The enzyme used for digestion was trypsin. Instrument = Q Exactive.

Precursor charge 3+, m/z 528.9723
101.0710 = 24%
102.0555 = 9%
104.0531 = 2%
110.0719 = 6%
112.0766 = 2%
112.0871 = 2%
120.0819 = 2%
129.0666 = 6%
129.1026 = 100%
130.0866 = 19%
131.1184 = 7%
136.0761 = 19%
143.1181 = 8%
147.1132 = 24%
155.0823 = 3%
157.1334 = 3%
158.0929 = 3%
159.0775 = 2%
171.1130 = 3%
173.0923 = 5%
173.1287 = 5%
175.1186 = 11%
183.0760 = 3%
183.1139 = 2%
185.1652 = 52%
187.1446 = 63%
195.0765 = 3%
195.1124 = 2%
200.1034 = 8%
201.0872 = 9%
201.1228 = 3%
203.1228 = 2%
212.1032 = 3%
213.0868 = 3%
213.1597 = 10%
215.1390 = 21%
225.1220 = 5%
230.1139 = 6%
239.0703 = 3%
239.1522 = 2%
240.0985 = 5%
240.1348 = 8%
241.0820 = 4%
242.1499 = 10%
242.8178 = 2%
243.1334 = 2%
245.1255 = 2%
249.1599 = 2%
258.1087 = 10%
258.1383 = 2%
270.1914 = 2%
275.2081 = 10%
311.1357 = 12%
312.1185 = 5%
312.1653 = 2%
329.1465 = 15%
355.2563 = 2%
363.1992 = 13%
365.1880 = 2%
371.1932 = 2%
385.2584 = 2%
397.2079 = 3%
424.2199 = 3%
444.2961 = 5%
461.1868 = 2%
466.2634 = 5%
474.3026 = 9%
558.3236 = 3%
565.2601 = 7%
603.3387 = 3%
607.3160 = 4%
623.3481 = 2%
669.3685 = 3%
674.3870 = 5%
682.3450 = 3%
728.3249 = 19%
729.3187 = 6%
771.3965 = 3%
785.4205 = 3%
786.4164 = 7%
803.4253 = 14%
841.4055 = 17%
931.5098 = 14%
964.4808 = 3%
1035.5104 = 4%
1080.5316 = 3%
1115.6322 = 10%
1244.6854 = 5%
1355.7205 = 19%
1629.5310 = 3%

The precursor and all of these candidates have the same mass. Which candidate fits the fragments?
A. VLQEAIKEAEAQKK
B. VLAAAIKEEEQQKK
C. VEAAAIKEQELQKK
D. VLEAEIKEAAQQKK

The answer is A, VLQEAIKEAEAQKK. Matched b and y ions stand at 12 for A, 3 for B, 3 for C and 3 for D.

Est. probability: 99%
Peak annotations: 147.1132 (y1) | 275.2081 (y2) | 474.3026 (y4) | 603.3387 (y5) | 674.3870 (y6) | 803.4253 (y7) | 931.5098 (y8) | 466.2634 (y8^2) | 1115.6322 (y10) | 558.3236 (y10^2) | 1244.6854 (y11) | 213.1597 (b2) | 129.1026 (y1-H2O) | 130.0866 (y1-NH3) | 385.2584 (y3-H2O) | 785.4205 (y7-H2O) | 1355.7205 (y12-NH3) | 185.1652 (a2) | 311.1357 (internal QEA-H2O) | 329.1465 (internal QEA) | 371.1932 (internal LQE) | 101.0710 (Q immonium) | 102.0555 (E immonium)